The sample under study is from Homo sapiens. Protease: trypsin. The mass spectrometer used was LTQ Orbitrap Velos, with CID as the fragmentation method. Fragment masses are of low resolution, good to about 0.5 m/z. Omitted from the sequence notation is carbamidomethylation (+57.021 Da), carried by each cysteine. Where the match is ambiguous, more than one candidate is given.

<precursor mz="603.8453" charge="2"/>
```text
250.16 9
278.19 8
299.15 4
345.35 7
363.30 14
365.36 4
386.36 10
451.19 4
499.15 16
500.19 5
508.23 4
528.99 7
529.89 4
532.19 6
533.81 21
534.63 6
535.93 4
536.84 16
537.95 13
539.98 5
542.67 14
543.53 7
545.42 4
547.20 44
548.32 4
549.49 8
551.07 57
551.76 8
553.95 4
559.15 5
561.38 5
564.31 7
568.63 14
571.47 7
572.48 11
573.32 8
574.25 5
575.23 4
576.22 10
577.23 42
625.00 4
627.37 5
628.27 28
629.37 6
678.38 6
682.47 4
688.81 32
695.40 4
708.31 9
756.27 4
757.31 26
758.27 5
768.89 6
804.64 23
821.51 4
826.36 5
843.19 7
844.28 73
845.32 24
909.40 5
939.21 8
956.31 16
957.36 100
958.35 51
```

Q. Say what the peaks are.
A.
y_3: 299.15
y_4: 386.36
y_5: 499.15
y_6: 628.27
y_7: 757.31
y_8: 844.28
y_9: 957.36
y_10++: 547.20
b_2: 250.16
b_3: 363.30
b_6: 708.31
b_7: 821.51
y_8-H2O: 826.36
b_3-H2O: 345.35
b_5-H2O: 561.38
y_5 13C: 500.19
y_6 13C: 629.37
y_7 13C: 758.27
y_8 13C: 845.32
y_9 13C: 958.35

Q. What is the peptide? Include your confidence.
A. LK(+8)LSEELSGGR(+10) - 99%